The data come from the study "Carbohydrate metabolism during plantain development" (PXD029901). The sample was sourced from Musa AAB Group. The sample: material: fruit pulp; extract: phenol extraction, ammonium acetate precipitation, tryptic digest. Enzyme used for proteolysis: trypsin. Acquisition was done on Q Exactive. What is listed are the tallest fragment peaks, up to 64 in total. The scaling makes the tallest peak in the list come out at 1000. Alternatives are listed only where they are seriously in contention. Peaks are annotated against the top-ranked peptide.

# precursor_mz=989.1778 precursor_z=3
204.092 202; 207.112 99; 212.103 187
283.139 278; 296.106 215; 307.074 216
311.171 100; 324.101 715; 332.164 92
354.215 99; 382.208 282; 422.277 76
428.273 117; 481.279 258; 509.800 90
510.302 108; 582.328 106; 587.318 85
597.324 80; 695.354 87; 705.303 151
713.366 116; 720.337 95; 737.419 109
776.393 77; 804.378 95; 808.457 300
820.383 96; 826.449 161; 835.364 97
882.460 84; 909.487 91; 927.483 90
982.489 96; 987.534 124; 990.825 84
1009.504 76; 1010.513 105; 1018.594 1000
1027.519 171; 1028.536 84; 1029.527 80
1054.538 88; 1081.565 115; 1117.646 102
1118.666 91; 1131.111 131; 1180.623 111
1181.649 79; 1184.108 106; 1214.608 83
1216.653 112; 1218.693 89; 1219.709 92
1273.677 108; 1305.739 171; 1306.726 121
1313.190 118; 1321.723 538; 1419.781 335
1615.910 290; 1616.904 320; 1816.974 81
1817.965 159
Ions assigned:
| m/z | ion |
|---|---|
| 422.277 | y3 +FKK |
| 737.419 | y6 +SEV |
| 808.457 | y7 +A |
| 1018.594 | y9 +PI |
| 509.800 | y9^2 |
| 1305.739 | y12 +STV |
| 1419.781 | y13 +N |
| 1615.910 | y15 +PV |
| 1816.974 | y17 +SN |
| 1131.111 | y21^2 |
| 1321.723 | y25^2 |
| 324.101 | b2 +YC(cam) |
| 705.303 | b6 |
| 804.378 | b7 +V |
| 1313.190 | y25-NH3^2 |
| 296.106 | a2 |
| 212.103 | PN internal |
| 283.139 | PNA internal |
| 311.171 | NPV internal |
| 332.164 | VTM internal |
| 382.208 | PNAV internal |
| 481.279 | PNAVV internal |
| 582.328 | PNAVVT internal |
| 597.324 | PIASEV internal |
| 510.302 | y9^2+i |
| 1616.904 | y15+i |
| 1817.965 | y17+i |
Best match: YC(cam)PNAVVTMISNPVNSTVPIASEVFKK (very high)
PTMs: carbamidomethylation on C2; Elemental formula: C132H213N33O40S2; Calculated mass: 2964.5089 Da; Share of listed intensity explained: 62%; Bonds covered: 11 of 26; From protein: Malate dehydrogenase (GSMUA_113860.1, A0A804IMI5); Position in protein: 140-166; Neutral mass: 2964.512 Da